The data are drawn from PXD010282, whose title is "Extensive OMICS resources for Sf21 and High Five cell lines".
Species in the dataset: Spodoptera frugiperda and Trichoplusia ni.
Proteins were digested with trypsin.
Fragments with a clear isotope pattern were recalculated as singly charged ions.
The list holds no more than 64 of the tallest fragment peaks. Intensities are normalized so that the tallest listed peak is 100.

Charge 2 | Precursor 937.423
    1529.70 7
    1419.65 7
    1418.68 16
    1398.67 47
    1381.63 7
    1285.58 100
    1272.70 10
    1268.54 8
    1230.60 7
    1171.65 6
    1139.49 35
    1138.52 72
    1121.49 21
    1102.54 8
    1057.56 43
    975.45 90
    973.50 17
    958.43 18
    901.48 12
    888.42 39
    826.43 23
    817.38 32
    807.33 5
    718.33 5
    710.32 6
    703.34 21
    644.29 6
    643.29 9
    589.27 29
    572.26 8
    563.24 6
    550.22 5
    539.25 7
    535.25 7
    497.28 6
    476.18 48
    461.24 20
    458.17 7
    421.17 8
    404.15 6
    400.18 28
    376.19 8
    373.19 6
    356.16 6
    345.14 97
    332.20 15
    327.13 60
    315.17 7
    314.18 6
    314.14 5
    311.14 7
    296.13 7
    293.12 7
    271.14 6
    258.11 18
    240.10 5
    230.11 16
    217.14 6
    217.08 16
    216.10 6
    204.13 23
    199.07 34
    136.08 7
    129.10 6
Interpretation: DTQMLFYSANNQEQGK
Match confidence: very strong
Mods: none
Molecular formula: C79H120N22O29S
Matched intensity: 70%
Backbone bonds with an ion: 12 of 15
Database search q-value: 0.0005
Measured neutral mass: 1872.831 Da
Stretches of unproven order: D1-T2, N11-Q12, G15-K16
Peak identities: 129.10 = y(1)-H2O, 136.08 = imm(Y), 199.07 = b(2)-H2O, 204.13 = y(2), 217.08 = b(2), 230.11 = int(TQ), 240.10 = int(QE-H2O), 258.11 = int(QE), 311.14 = int(FY), 314.18 = y(3)-H2O, 315.17 = y(3)-NH3, 327.13 = b(3)-H2O, 332.20 = y(3), 345.14 = b(3), 373.19 = int(QML), 458.17 = b(4)-H2O, 461.24 = y(4), 476.18 = b(4), 643.29 = y(11)++, 703.34 = y(6), 718.33 = b(6)-H2O, 817.38 = y(7), 888.42 = y(8), 958.43 = y(9)-NH3, 975.45 = y(9), 1121.49 = y(10)-NH3, 1138.52 = y(10), 1285.58 = y(11), 1381.63 = y(12)-NH3, 1398.67 = y(12), 1529.70 = y(13)